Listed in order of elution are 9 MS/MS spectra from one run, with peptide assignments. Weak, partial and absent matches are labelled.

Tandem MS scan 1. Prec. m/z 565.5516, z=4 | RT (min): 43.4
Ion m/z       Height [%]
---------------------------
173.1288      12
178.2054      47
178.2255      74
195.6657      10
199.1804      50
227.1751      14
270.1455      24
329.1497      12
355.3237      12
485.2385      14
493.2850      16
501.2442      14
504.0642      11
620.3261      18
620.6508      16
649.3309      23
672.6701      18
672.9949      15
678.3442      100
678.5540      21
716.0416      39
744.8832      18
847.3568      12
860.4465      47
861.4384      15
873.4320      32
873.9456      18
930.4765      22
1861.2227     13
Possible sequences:
  IISSIEQKEENKGGEDK[GG]LK - highly likely, 85%
Calculated monoisotopic mass: 2258.1754 Da
Assigned peaks: 678.3442 -> y17^3+ | 199.1804 -> a2 | 860.4465 -> y7 | 716.0416 -> y18^3+ | 873.4320 -> y14^2+ | 649.3309 -> y16^3+ | 744.8832 -> y12^2+ | 620.3261 -> y15^3+ | 227.1751 -> b2

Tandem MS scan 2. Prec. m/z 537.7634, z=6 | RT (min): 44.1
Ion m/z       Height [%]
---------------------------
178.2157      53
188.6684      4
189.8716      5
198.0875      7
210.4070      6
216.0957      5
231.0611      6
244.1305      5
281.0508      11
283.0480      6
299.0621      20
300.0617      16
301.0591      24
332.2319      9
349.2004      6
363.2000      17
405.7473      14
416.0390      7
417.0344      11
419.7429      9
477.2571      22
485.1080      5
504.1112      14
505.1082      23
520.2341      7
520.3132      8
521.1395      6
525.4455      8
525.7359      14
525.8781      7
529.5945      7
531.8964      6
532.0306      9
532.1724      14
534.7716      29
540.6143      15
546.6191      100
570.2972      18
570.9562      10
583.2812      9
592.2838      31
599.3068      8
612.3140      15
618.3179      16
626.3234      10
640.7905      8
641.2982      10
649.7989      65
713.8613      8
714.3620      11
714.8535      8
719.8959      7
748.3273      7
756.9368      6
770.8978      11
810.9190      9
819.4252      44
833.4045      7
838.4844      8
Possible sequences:
  RKPEDVLDDDDAGSAPLK[GG]SSGQHQNDKGK - highly likely, 95%
Calculated monoisotopic mass: 3220.5345 Da
Assigned peaks: 546.6191 -> y14^3+ | 649.7989 -> b11^2+ | 819.4252 -> y14^2+ | 592.2838 -> b10^2+ | 534.7716 -> b9^2+ | 477.2571 -> b8^2+ | 570.2972 -> y15^3+ | 363.2000 -> b6^2+ | 618.3179 -> y17^3+ | 714.3620 -> y12^2+ | 770.8978 -> y13^2+ | 626.3234 -> b5 | 641.2982 -> b11-18^2+ M+1 | 419.7429 -> b7^2+ | 810.9190 -> y14-17^2+ | 332.2319 -> y3 | 583.2812 -> b10-18^2+ | 640.7905 -> b11-18^2+ | 599.3068 -> y16^3+ | 838.4844 -> b7 | 748.3273 -> b14-18^2+ | 231.0611 -> internal-DD | 244.1305 -> internal-DK

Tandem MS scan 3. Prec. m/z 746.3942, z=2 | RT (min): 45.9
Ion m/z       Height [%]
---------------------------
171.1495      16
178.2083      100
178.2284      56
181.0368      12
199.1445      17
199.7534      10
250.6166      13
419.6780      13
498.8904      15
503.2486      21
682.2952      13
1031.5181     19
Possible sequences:
  VVVYGGEGDNLK[GG]K - about even, 55%
Assigned peaks: 1031.5181 -> y9 | 199.1445 -> b2 | 171.1495 -> a2

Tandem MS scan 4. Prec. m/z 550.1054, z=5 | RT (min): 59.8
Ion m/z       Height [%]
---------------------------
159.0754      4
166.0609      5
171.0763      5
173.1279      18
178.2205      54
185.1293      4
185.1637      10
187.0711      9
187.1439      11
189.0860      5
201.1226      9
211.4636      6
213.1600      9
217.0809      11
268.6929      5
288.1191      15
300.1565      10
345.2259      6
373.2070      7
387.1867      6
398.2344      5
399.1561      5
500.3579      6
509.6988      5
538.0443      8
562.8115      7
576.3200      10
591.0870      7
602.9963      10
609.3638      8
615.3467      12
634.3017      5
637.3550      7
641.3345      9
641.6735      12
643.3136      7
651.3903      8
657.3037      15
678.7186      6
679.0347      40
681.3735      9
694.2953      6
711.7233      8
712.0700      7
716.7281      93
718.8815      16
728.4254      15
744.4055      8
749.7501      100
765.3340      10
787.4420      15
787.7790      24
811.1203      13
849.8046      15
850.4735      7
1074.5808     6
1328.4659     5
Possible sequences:
  VTDAIVLLDREQGGKDK[GG]LQAHGIR - more likely than not, 70%
  VTDAIVLLDREQGGK[GG]DKLQAHGIR - less likely, 20%
Assigned peaks, assuming the first: 749.7501 -> y19^3+ | 716.7281 -> y18^3+ | 679.0347 -> y17^3+ | 787.7790 -> y20^3+ M+1 | 173.1279 -> a2 | 288.1191 -> internal-TDA | 787.4420 -> y20^3+ | 811.1203 -> y21^3+ | 641.6735 -> y16^3+ M+1 | 217.0809 -> internal-TD | 185.1637 -> internal-IV-28 | 602.9963 -> y15^3+ | 300.1565 -> internal-DAI | 576.3200 -> y9^2+ | 641.3345 -> y16^3+ | 213.1600 -> internal-IV | 681.3735 -> y6 | 187.0711 -> internal-DA | 201.1226 -> b2 | 345.2259 -> y3 | 387.1867 -> b4 | 1074.5808 -> y18^2+ | 189.0860 -> internal-TD-28 | 185.1293 -> internal-AI | 159.0754 -> internal-DA-28

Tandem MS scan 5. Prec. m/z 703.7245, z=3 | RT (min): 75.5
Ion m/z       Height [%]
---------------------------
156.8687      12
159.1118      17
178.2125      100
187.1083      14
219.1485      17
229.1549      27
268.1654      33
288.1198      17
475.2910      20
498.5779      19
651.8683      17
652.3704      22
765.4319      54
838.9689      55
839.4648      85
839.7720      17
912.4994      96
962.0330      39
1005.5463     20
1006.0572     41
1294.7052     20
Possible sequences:
  VSVFFGGLSIK[GG]KDEEVLK - less likely, 35%
  VSVFFGGLSIKK[GG]DEEVLK - less likely, 35%
  VSVFFGGLSIKKDEEVLK[GG] - less likely, 15%
Assigned peaks, assuming the first: 912.4994 -> y15^2+ | 839.4648 -> y14^2+ M+1 | 838.9689 -> y14^2+ | 765.4319 -> y13^2+ | 962.0330 -> y16^2+ | 268.1654 -> b3-18 | 652.3704 -> y10^2+ M+1 | 1005.5463 -> y17^2+ | 159.1118 -> a2 | 651.8683 -> y10^2+ | 187.1083 -> b2

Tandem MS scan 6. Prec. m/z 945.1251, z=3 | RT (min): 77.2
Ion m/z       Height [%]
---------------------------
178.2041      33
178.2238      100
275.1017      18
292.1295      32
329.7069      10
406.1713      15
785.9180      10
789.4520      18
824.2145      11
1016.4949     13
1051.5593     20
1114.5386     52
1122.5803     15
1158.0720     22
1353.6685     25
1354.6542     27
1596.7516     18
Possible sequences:
  YQNLSPVGSGAYGSVC[Carbamidomethyl]AAFDTK[GG]TGLR - highly likely, 90%
Calculated monoisotopic mass: 2832.3501 Da
Assigned peaks: 1114.5386 -> y21^2+ | 292.1295 -> b2 | 1353.6685 -> y11 | 1158.0720 -> y22^2+ | 1051.5593 -> y8 | 1596.7516 -> y14 | 789.4520 -> y6 | 275.1017 -> b2-17 | 1122.5803 -> y9 | 406.1713 -> b3 | 1016.4949 -> y19^2+

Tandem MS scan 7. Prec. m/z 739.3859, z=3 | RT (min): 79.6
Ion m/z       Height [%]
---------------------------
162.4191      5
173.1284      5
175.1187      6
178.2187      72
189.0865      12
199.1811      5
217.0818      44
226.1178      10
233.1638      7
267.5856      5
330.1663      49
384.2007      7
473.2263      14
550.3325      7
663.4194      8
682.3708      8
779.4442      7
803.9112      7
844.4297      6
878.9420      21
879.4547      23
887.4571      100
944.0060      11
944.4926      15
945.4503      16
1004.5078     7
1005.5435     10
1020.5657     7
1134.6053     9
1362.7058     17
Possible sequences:
  SELLPAGWNNNK[GG]DLYVLR - almost certain, 99%
Calculated monoisotopic mass: 2215.1386 Da
Assigned peaks: 887.4571 -> y14^2+ | 330.1663 -> b3 | 217.0818 -> b2 | 878.9420 -> y14-17^2+ | 1362.7058 -> y10 | 189.0865 -> a2 | 944.0060 -> y15^2+ | 226.1178 -> internal-PAG | 1134.6053 -> y8 | 663.4194 -> y5 | 550.3325 -> y4 | 1020.5657 -> y7 | 175.1187 -> y1

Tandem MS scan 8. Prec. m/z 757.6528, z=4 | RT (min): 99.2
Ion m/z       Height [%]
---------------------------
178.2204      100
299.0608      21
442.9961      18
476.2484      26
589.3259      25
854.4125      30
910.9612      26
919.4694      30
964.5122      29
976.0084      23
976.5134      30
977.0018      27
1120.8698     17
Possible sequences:
  NPDFK[GG]GGVSVAGHSLGSLILFDILSNQK - about even, 60%
Assigned peaks: 976.5134 -> b19^2+ M+1 | 919.4694 -> b18^2+ | 854.4125 -> b17-17^2+ | 964.5122 -> y8 | 476.2484 -> y4 | 910.9612 -> b18-17^2+ | 976.0084 -> b19^2+

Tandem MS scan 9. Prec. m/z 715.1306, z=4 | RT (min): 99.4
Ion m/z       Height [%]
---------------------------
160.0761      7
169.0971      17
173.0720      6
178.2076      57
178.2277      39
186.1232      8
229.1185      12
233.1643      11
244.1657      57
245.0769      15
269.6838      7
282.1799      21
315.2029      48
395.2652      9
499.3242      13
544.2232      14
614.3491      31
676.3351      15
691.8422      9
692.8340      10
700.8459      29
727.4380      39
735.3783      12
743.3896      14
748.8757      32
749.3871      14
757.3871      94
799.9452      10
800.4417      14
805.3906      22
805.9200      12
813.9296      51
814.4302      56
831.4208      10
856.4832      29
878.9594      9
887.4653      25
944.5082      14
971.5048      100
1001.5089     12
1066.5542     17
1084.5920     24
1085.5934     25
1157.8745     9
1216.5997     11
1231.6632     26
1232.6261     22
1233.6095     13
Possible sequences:
  KAFEEAEK[GG]NAPAIIFIDELDAIAPK - highly likely, 85%
  K[GG]AFEEAEKNAPAIIFIDELDAIAPK - less likely, 15%
Calculated monoisotopic mass: 2856.4909 Da
Assigned peaks, assuming the first: 971.5048 -> y9 | 757.3871 -> b13^2+ | 244.1657 -> y2 | 814.4302 -> b14^2+ M+1 | 813.9296 -> b14^2+ | 315.2029 -> y3 | 727.4380 -> y7 | 748.8757 -> b13-17^2+ | 614.3491 -> y6 | 700.8459 -> b12^2+ | 856.4832 -> y8 | 1231.6632 -> y11 | 1085.5934 -> y10 M+1 | 887.4653 -> b15^2+ | 1084.5920 -> y10 | 282.1799 -> internal-PAI | 169.0971 -> internal-AP | 676.3351 -> b6 | 245.0769 -> internal-DE | 499.3242 -> y5 | 229.1185 -> internal-ID | 878.9594 -> b15-17^2+ | 395.2652 -> internal-PAII | 691.8422 -> b12-18^2+

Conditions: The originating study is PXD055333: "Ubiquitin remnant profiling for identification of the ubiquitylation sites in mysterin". Sample origin: Homo sapiens. Conditions of this sample: strain: HEK293T; material: cells; genotype: mysterin wild type overexpression; extract: K-ε-GG ubiquitin remnant peptide enrichment. Proteins were cut into peptides with trypsin. Run on Orbitrap Fusion Lumos, fragmented with HCD.